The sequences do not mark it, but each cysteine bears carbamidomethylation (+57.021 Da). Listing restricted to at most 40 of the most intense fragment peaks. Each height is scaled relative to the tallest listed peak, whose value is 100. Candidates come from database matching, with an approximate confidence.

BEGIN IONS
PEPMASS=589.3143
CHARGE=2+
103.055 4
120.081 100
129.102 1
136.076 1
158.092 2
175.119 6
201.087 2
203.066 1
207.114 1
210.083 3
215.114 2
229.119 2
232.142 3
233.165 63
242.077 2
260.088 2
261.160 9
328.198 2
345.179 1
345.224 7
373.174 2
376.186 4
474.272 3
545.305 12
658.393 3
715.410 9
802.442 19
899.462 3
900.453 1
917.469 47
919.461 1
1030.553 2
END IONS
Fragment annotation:
175.119 y1
232.142 y2
345.224 y3
474.272 y4
545.305 y5
658.393 y6
715.410 y7
802.442 y8
917.469 y9
1030.553 y10
261.160 b2
376.186 b3
158.092 y1-NH3
215.114 y2-NH3
328.198 y3-NH3
899.462 y9-H2O
233.165 a2
201.087 int(AE)
203.066 int(DS)
229.119 int(ID)
242.077 int(DSG-H2O)
260.088 int(DSG)
373.174 int(IDSG)
120.081 F immonium
Sequence: FIDSGIAELGR
Match confidence: confident
Molecular formula: C52H84N14O17; Mass error: +0.1 ppm; Matched intensity: 96%; Bonds covered: 10 of 10; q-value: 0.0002; Protein: DUF72 domain-containing protein (H16_A0058, Q0KFL1); Position in protein: 124-134; Organism: Cupriavidus necator; Order not shown by the fragments: none

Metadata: The biological material was derived from Cupriavidus necator H16. Sample details: strain: Re2058/pCB113 (derived from H16); material: promoter pull-down eluate from crude protein extract; medium: mineral salts medium with canola oil and urea; treatment: promoter DNA pull-down. Digestion was done with trypsin. Instrument used: Q Exactive HF. Fragment m/z values are singly charged equivalents where a charge could be assigned, and as recorded otherwise.